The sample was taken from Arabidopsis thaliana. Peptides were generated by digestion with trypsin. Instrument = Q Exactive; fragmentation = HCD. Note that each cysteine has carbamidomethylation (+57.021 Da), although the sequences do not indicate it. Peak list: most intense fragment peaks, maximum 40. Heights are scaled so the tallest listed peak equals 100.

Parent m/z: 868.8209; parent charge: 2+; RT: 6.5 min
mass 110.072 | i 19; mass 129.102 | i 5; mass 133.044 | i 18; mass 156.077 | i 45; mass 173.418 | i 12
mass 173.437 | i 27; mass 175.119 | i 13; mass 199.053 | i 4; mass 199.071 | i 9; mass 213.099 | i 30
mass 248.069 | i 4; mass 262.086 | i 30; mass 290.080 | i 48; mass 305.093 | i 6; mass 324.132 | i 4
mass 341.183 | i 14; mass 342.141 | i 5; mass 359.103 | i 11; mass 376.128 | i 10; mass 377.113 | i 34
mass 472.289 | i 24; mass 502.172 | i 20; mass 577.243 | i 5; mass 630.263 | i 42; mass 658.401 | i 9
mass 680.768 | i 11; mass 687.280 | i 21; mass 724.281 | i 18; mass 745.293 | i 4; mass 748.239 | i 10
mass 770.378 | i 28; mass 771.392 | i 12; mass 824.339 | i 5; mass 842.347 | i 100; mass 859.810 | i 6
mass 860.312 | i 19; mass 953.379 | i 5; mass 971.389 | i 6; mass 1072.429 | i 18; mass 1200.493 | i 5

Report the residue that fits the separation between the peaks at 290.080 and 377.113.
A gap of 87.033 fits serine (S), residue mass 87.032.

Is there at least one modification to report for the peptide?
The answer is no.

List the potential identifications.
CESCGATEPDKCEGH
Match probability: 0.99

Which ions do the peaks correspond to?
842.347  y7
290.080  b2
156.077  y1
630.263  y5
377.113  b3
213.099  y2
262.086  a2
687.280  int PDKCEG
502.172  y4
860.312  prec-NH3 2+
110.072  imm. H
724.281  y13 2+
1072.429  y9
133.044  a1
341.183  int PDK
680.768  y12 2+
359.103  b3-H2O
748.239  b7-H2O
376.128  int SCGA
971.389  y8
859.810  prec-H2O 2+
305.093  int SCG
1200.493  y11
824.339  y7-H2O
953.379  y8-H2O
342.141  y3
248.069  int SC
745.293  y6
324.132  y3-H2O

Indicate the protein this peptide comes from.
DNA-directed RNA polymerase V subunit 1 (NRPE1, Q5D869), residues 57 to 71 (shared; other genes: 5).

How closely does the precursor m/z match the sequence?
Expected m/z 868.8191; deviation +2.1 ppm.

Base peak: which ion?
The annotation at m/z 842.347 is y7, which stands for the last 7 residues (PDKCEGH), charge 1+.